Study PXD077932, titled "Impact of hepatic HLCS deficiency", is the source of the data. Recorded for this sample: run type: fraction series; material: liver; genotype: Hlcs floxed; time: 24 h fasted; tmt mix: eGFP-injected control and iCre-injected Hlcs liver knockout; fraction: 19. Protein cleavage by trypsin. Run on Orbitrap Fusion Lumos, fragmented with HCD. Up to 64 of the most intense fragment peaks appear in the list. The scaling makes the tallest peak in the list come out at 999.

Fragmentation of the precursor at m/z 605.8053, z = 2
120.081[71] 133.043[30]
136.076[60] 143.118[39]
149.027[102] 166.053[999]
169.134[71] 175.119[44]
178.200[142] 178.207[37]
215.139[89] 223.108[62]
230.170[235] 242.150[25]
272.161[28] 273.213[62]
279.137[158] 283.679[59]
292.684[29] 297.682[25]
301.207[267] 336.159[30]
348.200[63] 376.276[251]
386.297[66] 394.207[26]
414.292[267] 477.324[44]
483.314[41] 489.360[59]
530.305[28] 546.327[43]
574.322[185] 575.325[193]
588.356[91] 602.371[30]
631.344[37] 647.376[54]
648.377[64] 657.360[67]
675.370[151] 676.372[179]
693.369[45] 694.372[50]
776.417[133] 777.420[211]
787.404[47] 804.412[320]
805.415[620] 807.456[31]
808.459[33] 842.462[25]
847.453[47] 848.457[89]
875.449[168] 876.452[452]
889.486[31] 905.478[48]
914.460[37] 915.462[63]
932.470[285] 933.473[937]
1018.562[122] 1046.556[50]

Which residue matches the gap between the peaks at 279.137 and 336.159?
The spacing comes out at 57.022. That corresponds to glycine (G), residue mass 57.021.

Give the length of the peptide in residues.
Number of residues: 9.

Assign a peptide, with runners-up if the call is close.
(+229.16)-AIC(+57.02)TEAGLM(+15.99) [99%]

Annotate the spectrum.
133.043,Imm-C(cam)
166.053,y1
215.139,y2-CH4SO
230.170,cleaved tag
242.150,internal-AGL
272.161,y3-CH4SO
273.213,a1
279.137,y2
301.207,b1
336.159,y3
386.297,a2
414.292,b2
546.327,a3
574.322,b3
647.376,a4
657.360,b4-H2O
675.370,b4
776.417,a5
804.412,b5
847.453,a6
875.449,b6
914.460,b7-H2O
932.470,b7

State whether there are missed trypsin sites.
Missed sites: 0.